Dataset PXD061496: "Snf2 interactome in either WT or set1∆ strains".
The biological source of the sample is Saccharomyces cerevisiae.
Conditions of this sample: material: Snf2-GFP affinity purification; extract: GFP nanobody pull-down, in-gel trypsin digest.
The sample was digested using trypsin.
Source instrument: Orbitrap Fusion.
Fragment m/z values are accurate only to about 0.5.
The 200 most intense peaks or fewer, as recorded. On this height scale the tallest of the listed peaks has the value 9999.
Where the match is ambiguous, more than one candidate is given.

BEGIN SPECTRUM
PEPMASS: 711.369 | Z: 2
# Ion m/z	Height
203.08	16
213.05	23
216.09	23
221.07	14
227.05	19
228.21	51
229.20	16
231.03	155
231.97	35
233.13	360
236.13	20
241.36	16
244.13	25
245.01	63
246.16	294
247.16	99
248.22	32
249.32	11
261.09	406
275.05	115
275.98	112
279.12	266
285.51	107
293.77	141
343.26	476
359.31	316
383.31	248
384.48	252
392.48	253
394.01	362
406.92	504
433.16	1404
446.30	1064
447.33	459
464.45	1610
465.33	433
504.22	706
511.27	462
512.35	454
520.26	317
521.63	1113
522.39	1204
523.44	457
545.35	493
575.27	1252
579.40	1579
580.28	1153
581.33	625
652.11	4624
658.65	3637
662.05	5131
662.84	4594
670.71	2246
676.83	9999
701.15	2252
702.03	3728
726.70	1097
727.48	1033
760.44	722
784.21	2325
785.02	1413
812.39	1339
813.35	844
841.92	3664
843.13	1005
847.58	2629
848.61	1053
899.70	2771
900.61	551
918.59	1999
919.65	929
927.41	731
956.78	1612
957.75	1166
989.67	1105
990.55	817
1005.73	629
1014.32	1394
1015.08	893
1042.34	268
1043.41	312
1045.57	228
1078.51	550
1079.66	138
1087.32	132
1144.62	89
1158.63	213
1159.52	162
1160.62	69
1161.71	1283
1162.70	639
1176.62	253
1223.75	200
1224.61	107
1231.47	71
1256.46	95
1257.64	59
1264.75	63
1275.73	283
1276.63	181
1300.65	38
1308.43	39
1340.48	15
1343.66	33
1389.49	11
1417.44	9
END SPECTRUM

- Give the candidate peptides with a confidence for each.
  M(ox)LD(cam)AASSQVSIVK
Match probability: 90%

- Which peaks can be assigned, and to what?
  a2 233.13
y2 246.16
b2 261.09
y3 359.31
b3 433.16
y4 446.30
b4 504.22
y5 545.35
b5 575.27
b6 662.05
precursor-H2O(2+) 702.03
y7 760.44
y8 847.58
y8 M+1 848.61
y9 918.59
y9 M+1 919.65
y10 989.67
y10 M+1 990.55
b10-H2O 1045.57
b11-H2O 1158.63
y11 1161.71
y11 M+1 1162.70
b11 1176.62
b12 1275.73
b12 M+1 1276.63

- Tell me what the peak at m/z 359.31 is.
  What appears at m/z 359.31 is y3, namely the last 3 residues (IVK), charge 1+.

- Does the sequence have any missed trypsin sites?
  None present.